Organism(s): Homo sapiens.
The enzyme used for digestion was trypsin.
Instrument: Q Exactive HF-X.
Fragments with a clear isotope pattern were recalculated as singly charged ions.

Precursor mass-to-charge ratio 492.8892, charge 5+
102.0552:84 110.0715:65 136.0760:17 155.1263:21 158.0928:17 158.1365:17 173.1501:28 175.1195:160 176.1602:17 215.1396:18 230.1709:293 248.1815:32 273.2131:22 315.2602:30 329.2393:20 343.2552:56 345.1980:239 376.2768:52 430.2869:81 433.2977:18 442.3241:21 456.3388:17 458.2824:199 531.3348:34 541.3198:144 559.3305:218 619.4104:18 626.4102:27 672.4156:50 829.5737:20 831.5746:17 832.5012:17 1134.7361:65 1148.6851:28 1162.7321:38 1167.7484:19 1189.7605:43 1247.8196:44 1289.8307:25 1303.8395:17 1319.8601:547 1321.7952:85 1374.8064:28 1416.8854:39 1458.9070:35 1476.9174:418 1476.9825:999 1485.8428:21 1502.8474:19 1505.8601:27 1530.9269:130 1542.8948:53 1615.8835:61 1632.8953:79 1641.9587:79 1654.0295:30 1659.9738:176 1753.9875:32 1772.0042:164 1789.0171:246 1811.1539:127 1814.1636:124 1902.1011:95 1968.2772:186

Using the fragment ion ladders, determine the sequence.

The precursor m/z of 492.8892 at charge 5+ translates to a neutral mass of 2459.410 Da.

y ladder (C-terminus first), start = water + proton (19.018):
y1 175.1195: +156.1017 = R
y ion 832.5012: +657.3817 = an open gap
y ion 1189.7605: +357.2593 = K(+229.16)
y ion 1416.8854: +227.1249 = a gap consistent with A + R, or L/I + N, or Q + V
y ion 1530.9269: +114.0415 = N
y ion 1659.9738: +129.0469 = E
y ion 1789.0171: +129.0433 = E
y ion 1902.1011: +113.0840 = L/I
Last y -> MH+ (whole peptide): 558.32 = an open gap

b ladder (N-terminus first), start = proton (1.007):
b1 345.1980: +344.1907 = D with the terminal +229.16
b2 458.2824: +113.0844 = L/I
b3 559.3305: +101.0481 = T
b4 672.4156: +113.0851 = L/I

These singly charged ions give only part of the sequence: (+229.16)-DLTLEEN[gap 227.1249]K(+229.16)[gap 657.3817]R. Leu and Ile weigh the same, so both are written L.

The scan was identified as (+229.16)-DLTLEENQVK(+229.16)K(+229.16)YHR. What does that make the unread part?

QV accounts for the 227.1249 gap (calc. 227.127).
K(+229.16)YH accounts for the 657.3817 gap (calc. 657.380).
The whole peptide comes to 2459.410 Da, against 2459.410 measured.

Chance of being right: 99%
Marked peaks:
y_1 175.1195
y_4 832.5012
y_5 1189.7605
y_7 1416.8854
y_8 1530.9269
y_9 1659.9738
y_10 1789.0171
y_11 1902.1011
b_1 345.1980
b_2 458.2824
b_3 559.3305
b_4 672.4156
y_1-17 158.0928
y_9-18 1641.9587
y_10-17 1772.0042
b_3-18 541.3198
a_3 531.3348
immonium E 102.0552
immonium H 110.0715
immonium Y 136.0760
cleaved tag 230.1709